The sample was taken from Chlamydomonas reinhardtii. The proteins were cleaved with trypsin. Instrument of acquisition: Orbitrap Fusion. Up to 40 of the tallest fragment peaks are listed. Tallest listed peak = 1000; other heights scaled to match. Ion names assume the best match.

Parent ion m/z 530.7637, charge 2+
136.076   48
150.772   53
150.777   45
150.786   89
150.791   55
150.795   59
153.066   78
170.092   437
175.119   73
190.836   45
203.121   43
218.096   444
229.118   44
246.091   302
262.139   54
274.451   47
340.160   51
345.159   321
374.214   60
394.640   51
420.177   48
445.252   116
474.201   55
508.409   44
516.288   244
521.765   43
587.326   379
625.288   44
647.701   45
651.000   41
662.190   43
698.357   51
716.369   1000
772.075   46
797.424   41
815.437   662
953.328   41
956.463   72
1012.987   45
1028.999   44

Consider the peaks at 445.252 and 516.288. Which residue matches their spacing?
That is a gap of 71.036, so it matches alanine (A) (residue mass 71.037).

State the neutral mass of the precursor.
(m/z − 1.00728) × 2 = 1059.513 Da.

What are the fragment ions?
175.12 y1, 218.10 a2, 229.12 VE internal, 246.09 b2, 345.16 b3, 374.21 y3, 445.25 y4, 474.20 b4, 516.29 y5, 587.33 y6, 698.36 y7-H2O, 716.37 y7, 797.42 y8-H2O, 815.44 y8

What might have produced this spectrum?
NMVEAAAQAR (secure, 99%)

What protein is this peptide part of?
5-methyltetrahydropteroyltriglutamate--homocysteine methyltransferase (Q39586), residues 760 to 769; it is shared, with other genes numbering 1.